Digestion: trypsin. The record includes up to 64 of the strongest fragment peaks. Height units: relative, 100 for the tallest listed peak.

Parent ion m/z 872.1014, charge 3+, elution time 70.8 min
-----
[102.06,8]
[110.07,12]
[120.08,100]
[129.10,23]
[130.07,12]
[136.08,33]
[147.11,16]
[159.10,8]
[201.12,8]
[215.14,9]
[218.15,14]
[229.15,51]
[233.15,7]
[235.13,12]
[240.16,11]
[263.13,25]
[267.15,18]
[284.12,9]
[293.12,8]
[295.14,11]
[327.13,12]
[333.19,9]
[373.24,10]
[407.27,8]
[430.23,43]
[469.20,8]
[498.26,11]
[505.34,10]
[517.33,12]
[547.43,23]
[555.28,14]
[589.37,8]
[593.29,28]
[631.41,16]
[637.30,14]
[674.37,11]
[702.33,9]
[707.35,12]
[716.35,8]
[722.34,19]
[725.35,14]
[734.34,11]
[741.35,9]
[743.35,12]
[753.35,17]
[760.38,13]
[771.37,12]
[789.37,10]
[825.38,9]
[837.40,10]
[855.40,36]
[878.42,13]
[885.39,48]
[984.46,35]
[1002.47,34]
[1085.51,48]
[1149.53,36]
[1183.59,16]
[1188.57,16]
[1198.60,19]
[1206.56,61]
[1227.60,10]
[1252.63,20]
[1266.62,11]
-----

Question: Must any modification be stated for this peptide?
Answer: No, nothing to report.

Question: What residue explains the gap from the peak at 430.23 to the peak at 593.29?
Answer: They sit 163.06 apart, and that matches tyrosine (Y) (residue mass 163.06).

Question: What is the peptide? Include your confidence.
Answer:
* HPYLSQEFFGPLLTVYEYPDAK (0.90)
* HPYLSQEFFGPILTVYEYPDAK (0.10)

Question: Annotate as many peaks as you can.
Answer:
218.15  y2 +AK
430.23  y4 +PD
593.29  y5 +Y
722.34  y6 +E
885.39  y7 +Y
984.46  y8 +V
1085.51  y9 +T
1198.60  y10 +L
855.40  b7
1002.47  b8 +F
1149.53  b9 +F
1206.56  b10 +G
201.12  y2-NH3
837.40  b7-H2O
1188.57  b10-H2O
215.14  internal-LT
267.15  internal-FF-CO
284.12  internal-PDA
295.14  internal-FF
102.06  imm. E
110.07  imm. H
120.08  imm. F
136.08  imm. Y

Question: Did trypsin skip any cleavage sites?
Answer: Zero.